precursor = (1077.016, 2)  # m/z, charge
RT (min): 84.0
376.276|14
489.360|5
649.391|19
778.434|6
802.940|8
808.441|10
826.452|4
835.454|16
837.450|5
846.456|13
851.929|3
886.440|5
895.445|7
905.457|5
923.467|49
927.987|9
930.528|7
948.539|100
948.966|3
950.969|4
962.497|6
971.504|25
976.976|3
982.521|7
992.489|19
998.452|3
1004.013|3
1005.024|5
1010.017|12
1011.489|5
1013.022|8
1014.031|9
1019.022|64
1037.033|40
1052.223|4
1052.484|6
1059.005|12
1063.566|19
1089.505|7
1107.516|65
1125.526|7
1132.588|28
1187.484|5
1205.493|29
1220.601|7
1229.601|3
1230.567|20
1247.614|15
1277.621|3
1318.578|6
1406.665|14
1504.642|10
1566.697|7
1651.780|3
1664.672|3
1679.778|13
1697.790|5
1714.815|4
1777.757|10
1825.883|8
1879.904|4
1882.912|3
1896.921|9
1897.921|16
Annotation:
y1: 376.276
y2: 489.360
y3: 649.391
y4: 778.434
y10-H3PO4++: 802.940
b5: 808.441
y5: 835.454
y11-H3PO4++: 846.456
y10++: 851.929
y11-H2O++: 886.440
y11++: 895.445
b6-H2O: 905.457
b6: 923.467
y12-H3PO4++: 927.987
y6-H2O: 930.528
y6: 948.539
y13-H3PO4++: 971.504
y12++: 976.976
b7-H3PO4: 992.489
y13-H2O++: 1011.489
y7: 1063.566
b8-H3PO4: 1107.516
y8-H3PO4: 1132.588
b8-H2O: 1187.484
b8: 1205.493
b9-H3PO4: 1220.601
y8: 1230.567
y9-H3PO4: 1247.614
b10-H3PO4: 1277.621
b9: 1318.578
b11-H3PO4: 1406.665
b11: 1504.642
b12-H3PO4: 1566.697
b12: 1664.672
b13-H3PO4: 1679.778
b13: 1777.757
Plausible peptides:
1. (+42.01)-ASYSK(+229.16)DS(+79.97)DLGEC(+57.02)IK(+229.16) (confidence 99%)
Calculated monoisotopic mass: 2152.0165 Da
Intensity explained: 69%
Backbone bonds with an ion: 12 of 13
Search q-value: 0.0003
Protein: Alpha/beta hydrolase fold domain containing protein, putative (PF3D7_1120400, Q8IIG3)
Protein's organism: Plasmodium falciparum
Precursor neutral mass: 2152.017 Da
Order taken from the database: A1-S2

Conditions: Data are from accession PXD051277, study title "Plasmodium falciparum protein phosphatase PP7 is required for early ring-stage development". Taxon: Plasmodium falciparum 3D7. Recorded for this sample: strain: 3D7 DiCre PP7-HA:loxP; material: schizonts (saponin-lysed parasite pellet); medium: RPMI 1640 with Albumax II in human erythrocytes; extract: SMOAC phosphopeptide enrichment, basic reversed-phase fractionation; tmt channels: vehicle (DMSO) vs rapamycin-induced PP7 disruption, 5 each; fraction: fraction 4. Protease used: trypsin. Instrument: Orbitrap Eclipse; fragmentation: CID.